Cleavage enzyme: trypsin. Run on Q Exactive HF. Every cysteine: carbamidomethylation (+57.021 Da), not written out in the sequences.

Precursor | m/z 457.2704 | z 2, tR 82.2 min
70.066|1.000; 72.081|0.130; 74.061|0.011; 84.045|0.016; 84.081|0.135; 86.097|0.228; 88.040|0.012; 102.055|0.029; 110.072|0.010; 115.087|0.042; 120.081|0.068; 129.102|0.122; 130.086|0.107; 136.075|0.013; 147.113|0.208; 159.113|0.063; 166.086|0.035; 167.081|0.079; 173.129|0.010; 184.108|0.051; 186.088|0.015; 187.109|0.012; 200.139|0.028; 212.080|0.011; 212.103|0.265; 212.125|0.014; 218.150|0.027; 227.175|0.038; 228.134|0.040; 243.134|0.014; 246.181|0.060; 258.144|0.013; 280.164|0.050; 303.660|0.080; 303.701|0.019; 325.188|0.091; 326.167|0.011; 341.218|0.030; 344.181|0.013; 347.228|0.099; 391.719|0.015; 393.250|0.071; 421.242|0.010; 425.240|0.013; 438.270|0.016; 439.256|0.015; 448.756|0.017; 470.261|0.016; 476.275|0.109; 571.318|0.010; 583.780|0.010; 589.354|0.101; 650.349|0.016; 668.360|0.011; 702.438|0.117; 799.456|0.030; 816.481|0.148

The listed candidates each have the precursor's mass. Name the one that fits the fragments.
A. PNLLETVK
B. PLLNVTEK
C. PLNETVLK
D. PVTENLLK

The answer is PNLLETVK, option A. Match counts for b and y ions: 11 for A, 4 for B, 4 for C and 2 for D.

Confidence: firm
Annotated peaks: {"70.066": "immonium P", "72.081": "immonium V", "74.061": "immonium T", "84.045": "immonium E-H2O", "84.081": "immonium K-NH3", "86.097": "immonium L/I", "102.055": "immonium E", "129.102": "y1-H2O+", "130.086": "y1-NH3+", "147.113": "y1+", "184.108": "a2+", "200.139": "int(NL-CO)", "212.103": "b2+", "227.175": "int(LL)", "228.134": "int(NL)", "243.134": "int(LE)", "246.181": "y2+", "325.188": "b3+", "341.218": "int(NLL)", "344.181": "int(LET)", "347.228": "y3+", "421.242": "b4-NH3+", "438.270": "b4+", "448.756": "precursor-NH3++", "470.261": "int(NLLE)", "476.275": "y4+", "589.354": "y5+", "650.349": "b6-H2O+", "668.360": "b6+", "702.438": "y6+", "799.456": "y7-NH3+", "816.481": "y7+"}